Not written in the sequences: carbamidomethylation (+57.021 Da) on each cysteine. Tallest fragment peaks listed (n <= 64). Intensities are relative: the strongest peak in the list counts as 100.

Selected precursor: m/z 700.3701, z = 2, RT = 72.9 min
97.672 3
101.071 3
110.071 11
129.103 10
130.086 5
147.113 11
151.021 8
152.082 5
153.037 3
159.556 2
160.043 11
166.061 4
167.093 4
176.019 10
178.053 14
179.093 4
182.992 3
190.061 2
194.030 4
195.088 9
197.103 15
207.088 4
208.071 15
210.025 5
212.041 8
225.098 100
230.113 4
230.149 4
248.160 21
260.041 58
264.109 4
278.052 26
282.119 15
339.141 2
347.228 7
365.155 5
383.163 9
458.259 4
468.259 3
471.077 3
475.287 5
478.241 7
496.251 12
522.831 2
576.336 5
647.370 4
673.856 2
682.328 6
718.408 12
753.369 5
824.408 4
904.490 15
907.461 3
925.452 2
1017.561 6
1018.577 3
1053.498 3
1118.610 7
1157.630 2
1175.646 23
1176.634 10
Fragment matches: Q immonium 101.07 | H immonium 110.07 | y1-18 129.10 | y1-17 130.09 | y1 147.11 | int(HG-28) 167.09 | int(HG) 195.09 | a2 197.10 | b2-18 207.09 | b2 225.10 | int(TQ) 230.11 | y2-18 230.15 | y2 248.16 | b3-18 264.11 | b3 282.12 | y3 347.23 | b4-18 365.16 | b4 383.16 | y4-17 458.26 | a5 468.26 | y4 475.29 | b5-18 478.24 | b5 496.25 | y5 576.34 | y6 647.37 | b6 682.33 | y7 718.41 | b7 753.37 | b8 824.41 | y8 904.49 | b9 925.45 | y9 1017.56 | b10 1053.50 | y10 1118.61 | y11-18 1157.63 | y11 1175.65
Top candidate: SHGTLWAATQVTK, probability 99%
Molecular formula: C62H98N18O19; Precursor mass error: +0.1 ppm; Share of listed intensity explained: 64%; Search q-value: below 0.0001; Protein match: Uncharacterized protein (LtaPh_3215351, A0A640KQ23); Position in protein: 21-33; Measured neutral mass: 1398.726 Da; Residues the ladder does not order: S1-H2

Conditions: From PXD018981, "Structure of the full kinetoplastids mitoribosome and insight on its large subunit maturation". The study's record names Leishmania tarentolae and Trypanosoma cruzi cruzi. The digestion used trypsin. Run on Q Exactive.